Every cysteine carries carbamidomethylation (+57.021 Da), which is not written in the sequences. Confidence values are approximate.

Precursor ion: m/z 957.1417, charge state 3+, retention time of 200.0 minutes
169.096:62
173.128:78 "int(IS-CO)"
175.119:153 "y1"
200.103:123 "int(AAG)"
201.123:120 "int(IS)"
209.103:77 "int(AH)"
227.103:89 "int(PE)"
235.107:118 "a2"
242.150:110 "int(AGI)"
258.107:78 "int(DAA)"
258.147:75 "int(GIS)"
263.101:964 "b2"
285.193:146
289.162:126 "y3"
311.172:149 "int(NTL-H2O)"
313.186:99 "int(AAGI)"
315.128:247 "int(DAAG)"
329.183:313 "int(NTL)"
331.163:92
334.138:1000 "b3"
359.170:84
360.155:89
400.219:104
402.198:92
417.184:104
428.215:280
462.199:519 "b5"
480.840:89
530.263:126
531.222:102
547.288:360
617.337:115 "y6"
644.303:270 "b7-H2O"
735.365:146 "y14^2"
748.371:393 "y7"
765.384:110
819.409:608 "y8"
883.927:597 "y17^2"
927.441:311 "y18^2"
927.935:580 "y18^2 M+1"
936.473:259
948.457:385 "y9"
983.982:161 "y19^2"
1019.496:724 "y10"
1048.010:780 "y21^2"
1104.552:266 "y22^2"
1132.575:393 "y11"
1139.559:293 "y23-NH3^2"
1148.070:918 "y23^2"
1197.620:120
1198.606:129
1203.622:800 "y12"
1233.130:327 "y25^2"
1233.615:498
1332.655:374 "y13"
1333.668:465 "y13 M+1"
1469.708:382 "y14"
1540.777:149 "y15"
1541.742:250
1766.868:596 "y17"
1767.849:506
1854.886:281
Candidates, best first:
1) FDAAGISLGALSPEAHEALAEAMNTLGGR - firm
Modifications: none
Elemental formula: C123H197N35O42S
Precursor error: -1.5 ppm
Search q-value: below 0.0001
Species: Pseudomonas aeruginosa
Precursor neutral mass: 2868.403 Da
Residues the ladder does not order: F1-D2, G9-A10, P13-E14, N24-L26

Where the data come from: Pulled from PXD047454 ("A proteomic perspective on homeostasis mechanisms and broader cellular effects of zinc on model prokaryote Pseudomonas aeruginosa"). The sample analysed here came from Pseudomonas aeruginosa PAO1. Proteomic study of how zinc availability affects Pseudomonas aeruginosa, comparing cultures grown in M9 minimal medium with or without 14.2 µM added Zn2+. Strain MPAO1 and a cntM knockout unable to make the zinc-complexing metabolite pseudopaline were used, with biological triplicates analysed by both DDA and DIA. Recorded for this sample: material: cells; medium: M9 minimal medium; time: 16 h (mid-log phase). Digestion: trypsin. Analysis was carried out on Q Exactive.